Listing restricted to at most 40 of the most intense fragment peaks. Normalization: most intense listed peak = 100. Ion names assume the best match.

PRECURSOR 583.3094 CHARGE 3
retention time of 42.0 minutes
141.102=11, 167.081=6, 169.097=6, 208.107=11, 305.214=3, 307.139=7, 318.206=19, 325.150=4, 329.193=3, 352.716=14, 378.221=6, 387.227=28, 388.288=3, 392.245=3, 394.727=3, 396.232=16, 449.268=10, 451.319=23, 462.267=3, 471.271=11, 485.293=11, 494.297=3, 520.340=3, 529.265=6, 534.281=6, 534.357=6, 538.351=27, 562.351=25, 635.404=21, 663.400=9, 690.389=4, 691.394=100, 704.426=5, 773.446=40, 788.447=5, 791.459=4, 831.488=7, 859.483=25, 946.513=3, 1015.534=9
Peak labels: 141.102 internal-PA-CO, 169.097 internal-PA, 305.214 intact tag, 318.206 y3^2+, 352.716 y4-H3PO4^2+, 392.245 b1, 396.232 y5-H3PO4^2+, 449.268 b2, 451.319 y1, 520.340 y2-H2O, 529.265 y7^2+, 534.357 a3, 538.351 y2, 562.351 b3, 635.404 y3, 663.400 a4, 691.394 b4, 704.426 y4-H3PO4, 788.447 b5, 791.459 y5-H3PO4, 831.488 a6, 859.483 b6, 946.513 b7, 1015.534 b8-H3PO4
Rank 1: [TMTpro]-SGLEPASS[Phospho]PSK[TMTpro]
Chance of being right: 99%
Elemental formula: C60[13C]14H125N14[15N]4O27P
Monoisotopic mass: 1746.9050 Da
Precursor mass error: +0.8 ppm
Explained intensity: 71%
Protein: Nuclear receptor corepressor 2 (NCOR2, Q9Y618)
Organism: Homo sapiens
Neutral mass: 1746.906 Da

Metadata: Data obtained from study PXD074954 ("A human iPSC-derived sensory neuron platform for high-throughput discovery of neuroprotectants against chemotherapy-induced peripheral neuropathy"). The material is from Homo sapiens. Sample details: run type: fraction series; extract: Fe-NTA phosphopeptide enrichment; fraction: 8. Proteins were digested with trypsin. Acquired on Orbitrap Ascend with HCD.